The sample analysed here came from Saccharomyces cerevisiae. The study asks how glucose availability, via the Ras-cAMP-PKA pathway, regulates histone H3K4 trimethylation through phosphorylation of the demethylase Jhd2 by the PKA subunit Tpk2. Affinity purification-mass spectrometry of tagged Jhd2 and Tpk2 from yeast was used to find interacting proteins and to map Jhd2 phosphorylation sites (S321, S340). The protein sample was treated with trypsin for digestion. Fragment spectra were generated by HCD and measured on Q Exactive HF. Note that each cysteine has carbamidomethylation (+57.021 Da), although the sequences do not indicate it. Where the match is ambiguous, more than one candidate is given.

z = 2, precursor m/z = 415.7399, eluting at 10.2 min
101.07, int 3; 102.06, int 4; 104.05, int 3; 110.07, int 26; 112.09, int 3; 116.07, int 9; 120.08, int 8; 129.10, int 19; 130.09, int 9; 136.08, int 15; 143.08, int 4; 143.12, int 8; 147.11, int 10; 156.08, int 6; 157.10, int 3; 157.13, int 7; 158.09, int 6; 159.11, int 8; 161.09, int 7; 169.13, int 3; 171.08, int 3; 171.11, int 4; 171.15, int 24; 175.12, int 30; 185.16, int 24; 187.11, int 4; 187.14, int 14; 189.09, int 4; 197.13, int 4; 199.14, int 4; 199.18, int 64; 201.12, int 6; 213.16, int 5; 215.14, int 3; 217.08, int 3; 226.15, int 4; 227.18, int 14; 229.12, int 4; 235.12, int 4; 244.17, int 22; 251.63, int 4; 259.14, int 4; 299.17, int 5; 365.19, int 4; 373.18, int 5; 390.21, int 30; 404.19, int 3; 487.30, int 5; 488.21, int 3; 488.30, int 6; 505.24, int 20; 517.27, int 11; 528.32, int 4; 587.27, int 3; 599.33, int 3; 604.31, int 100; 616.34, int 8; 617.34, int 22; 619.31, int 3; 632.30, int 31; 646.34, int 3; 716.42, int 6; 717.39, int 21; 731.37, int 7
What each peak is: y1 = 175.12, y3 = 390.21, y4 = 505.24, y5 = 604.31, y6 = 717.39, b2 = 227.18, y1-NH3 = 158.09, y2-NH3 = 259.14, y3-NH3 = 373.18, y4-NH3 = 488.21, a2 = 199.18, int IV-CO = 185.16, int IV = 213.16, imm R-NH3 = 112.09
Suggested sequence: IIVDNTR - confident
Modified residues: none
Formula: C35H63N11O12
Bonds covered: 5 of 6
Taxon: Saccharomyces cerevisiae
Observed mass: 829.465 Da
Termini: one end was not made by the enzyme
Residues the ladder does not order: N5-T6